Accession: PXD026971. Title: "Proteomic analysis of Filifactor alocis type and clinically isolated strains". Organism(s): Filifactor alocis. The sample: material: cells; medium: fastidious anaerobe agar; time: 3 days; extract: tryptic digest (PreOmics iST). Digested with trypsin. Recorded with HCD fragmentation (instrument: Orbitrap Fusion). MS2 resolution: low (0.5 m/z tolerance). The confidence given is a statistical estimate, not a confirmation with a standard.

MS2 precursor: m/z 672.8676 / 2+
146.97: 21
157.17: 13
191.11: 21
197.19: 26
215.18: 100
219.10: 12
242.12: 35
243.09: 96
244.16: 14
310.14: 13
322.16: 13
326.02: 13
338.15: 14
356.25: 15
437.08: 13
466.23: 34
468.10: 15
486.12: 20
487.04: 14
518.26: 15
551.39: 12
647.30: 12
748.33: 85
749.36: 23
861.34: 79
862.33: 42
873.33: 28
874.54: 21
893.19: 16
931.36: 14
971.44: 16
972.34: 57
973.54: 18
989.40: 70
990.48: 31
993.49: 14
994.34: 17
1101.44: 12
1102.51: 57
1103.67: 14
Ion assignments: {"146.97": "y(1) +K", "518.26": "y(4) +ELE", "647.30": "y(5) +E", "748.33": "y(6) +T", "861.34": "y(7) +L", "989.40": "y(8) +Q", "1102.51": "y(9) +I", "243.09": "b(2) +EI", "356.25": "b(3) +I", "971.44": "y(8)-H2O", "338.15": "b(3)-H2O", "466.23": "b(4)-H2O", "215.18": "a(2)", "749.36": "y(6) M+1", "862.33": "y(7) M+1", "990.48": "y(8) M+1", "1103.67": "y(9) M+1"}
Interpretation: EIIQLTEELEK
Match confidence: 0.99
Other possibilities: none close
Chemical formula: C59H101N13O22; Theoretical neutral mass: 1343.7184 Da; Precursor error: +1.7 ppm; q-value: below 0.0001; From protein: Oligopeptidase F (pepF, D6GSG9); Species: Filifactor alocis; Observed mass: 1343.721 Da